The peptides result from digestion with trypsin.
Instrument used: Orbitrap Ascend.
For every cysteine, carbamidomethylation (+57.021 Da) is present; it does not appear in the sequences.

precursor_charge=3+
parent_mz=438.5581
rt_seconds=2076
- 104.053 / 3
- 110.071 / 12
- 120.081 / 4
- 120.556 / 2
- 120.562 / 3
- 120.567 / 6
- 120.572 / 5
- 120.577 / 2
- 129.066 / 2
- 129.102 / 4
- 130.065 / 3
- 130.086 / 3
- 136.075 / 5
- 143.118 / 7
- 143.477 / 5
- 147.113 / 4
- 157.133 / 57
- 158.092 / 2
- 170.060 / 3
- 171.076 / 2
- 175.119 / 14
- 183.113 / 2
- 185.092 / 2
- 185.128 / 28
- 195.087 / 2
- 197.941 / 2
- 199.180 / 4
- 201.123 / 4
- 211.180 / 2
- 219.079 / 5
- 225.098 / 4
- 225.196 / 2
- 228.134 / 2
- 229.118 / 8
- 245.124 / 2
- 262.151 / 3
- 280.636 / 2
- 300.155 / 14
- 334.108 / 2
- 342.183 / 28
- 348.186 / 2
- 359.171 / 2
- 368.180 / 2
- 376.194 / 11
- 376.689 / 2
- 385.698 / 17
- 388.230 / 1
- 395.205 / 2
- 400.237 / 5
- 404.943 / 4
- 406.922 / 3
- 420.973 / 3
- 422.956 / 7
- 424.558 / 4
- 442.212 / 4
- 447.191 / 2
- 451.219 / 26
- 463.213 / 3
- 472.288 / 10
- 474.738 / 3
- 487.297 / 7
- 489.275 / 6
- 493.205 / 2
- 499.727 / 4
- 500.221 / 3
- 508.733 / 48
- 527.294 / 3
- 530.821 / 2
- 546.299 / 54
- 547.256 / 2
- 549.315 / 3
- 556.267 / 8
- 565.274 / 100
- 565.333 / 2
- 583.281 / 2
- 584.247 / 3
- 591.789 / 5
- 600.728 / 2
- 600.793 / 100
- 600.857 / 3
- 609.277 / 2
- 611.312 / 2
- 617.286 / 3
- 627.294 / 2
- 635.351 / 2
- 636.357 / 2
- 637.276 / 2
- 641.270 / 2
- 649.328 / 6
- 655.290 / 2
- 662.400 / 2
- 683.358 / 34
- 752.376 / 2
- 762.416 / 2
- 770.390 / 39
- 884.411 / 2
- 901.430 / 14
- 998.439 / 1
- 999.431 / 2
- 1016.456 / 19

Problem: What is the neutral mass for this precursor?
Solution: 1312.652 Da, found by subtracting 1.00728 from the m/z and multiplying the difference by 3.

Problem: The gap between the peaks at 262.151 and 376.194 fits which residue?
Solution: The distance between the peaks is 114.043, which fits the residue mass of asparagine (N), 114.043.

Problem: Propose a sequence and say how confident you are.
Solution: IALDMSHGINSR - firm

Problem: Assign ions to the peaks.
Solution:
104.053	imm(M)
110.071	imm(H)
157.133	a_2
158.092	y_1-NH3
175.119	y_1
185.128	b_2
195.087	int HG
201.123	int LD-CO
219.079	int MS
225.098	int SH
228.134	int IN
229.118	int LD
245.124	y_2-NH3
262.151	y_2
300.155	int ALD
334.108	int DMS
342.183	y_6²⁺
376.194	y_3
376.689	y_7-H2O²⁺
385.698	y_7²⁺
395.205	int SHGI
442.212	y_8-H2O²⁺
447.191	int LDMS
451.219	y_8²⁺
489.275	y_4
499.727	y_9-H2O²⁺
500.221	y_9-NH3²⁺
508.733	y_9²⁺
546.299	y_5
556.267	y_10-H2O²⁺
565.274	y_10²⁺
591.789	y_11-H2O²⁺
600.793	y_11²⁺
683.358	y_6
752.376	y_7-H2O
770.390	y_7
884.411	y_8-NH3
901.430	y_8
998.439	y_9-H2O
999.431	y_9-NH3
1016.456	y_9

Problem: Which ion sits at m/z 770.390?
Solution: The ion y_7 accounts for m/z 770.390: the last 7 residues (SHGINSR), charge 1+.

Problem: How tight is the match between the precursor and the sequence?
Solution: Theoretical m/z = 438.5592, thus error = -2.5 ppm.

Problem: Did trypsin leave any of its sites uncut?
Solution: The peptide contains none.